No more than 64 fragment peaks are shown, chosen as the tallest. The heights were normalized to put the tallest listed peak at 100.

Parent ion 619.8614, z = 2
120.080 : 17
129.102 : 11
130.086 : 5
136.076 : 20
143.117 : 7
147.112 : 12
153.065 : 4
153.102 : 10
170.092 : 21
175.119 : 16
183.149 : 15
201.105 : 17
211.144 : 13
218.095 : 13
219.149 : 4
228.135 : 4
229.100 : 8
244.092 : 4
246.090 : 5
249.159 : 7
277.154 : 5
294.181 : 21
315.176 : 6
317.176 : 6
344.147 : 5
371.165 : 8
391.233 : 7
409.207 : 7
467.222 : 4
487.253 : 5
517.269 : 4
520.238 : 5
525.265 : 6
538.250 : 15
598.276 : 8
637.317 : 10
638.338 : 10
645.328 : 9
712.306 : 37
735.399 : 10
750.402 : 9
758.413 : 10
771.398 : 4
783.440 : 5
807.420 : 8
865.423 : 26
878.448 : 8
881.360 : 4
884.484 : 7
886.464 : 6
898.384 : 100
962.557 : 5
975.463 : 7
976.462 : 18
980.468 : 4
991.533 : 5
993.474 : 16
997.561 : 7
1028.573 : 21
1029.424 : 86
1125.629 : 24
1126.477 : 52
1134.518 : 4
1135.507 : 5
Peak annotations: 147.112 y1+, 294.181 y2+, 391.233 y3+, 1028.573 y9+, 1125.629 y10+, 211.144 b2+, 735.399 b7+, 129.102 y1-H2O+, 130.086 y1-NH3+, 277.154 y2-NH3+, 183.149 a2+, 120.080 immonium F
Assignment: IPPGELQIPFK
Match probability: 99%
Mods: none
Calculated monoisotopic mass: 1237.7071 Da
Share of listed intensity explained: 19%
Bonds covered: 6 of 10
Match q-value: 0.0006
Precursor neutral mass: 1237.708 Da
Order not fixed by the main ion series: P3-Q7
Further peaks fit a co-eluting peptide: NANAFYYQQLQNLDR (3+, m/z 619.97): 175.119 y1+, 371.165 b4+, 517.269 y4+, 645.328 y5+, 758.413 y6+

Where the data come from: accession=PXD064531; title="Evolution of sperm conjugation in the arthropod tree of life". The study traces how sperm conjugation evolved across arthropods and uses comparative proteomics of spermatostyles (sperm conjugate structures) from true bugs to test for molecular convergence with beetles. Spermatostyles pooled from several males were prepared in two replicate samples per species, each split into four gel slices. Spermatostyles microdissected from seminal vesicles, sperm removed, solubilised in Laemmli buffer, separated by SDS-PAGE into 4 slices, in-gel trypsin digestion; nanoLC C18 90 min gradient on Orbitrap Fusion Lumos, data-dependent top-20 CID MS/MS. Experimental condition: organism: Cuerna striata; material: spermatostyles (pooled from several males); extract: SDS-PAGE gel slice, in-gel tryptic digest; fraction: gel slice 2. For digestion, trypsin was used. Data acquired on Orbitrap Fusion Lumos.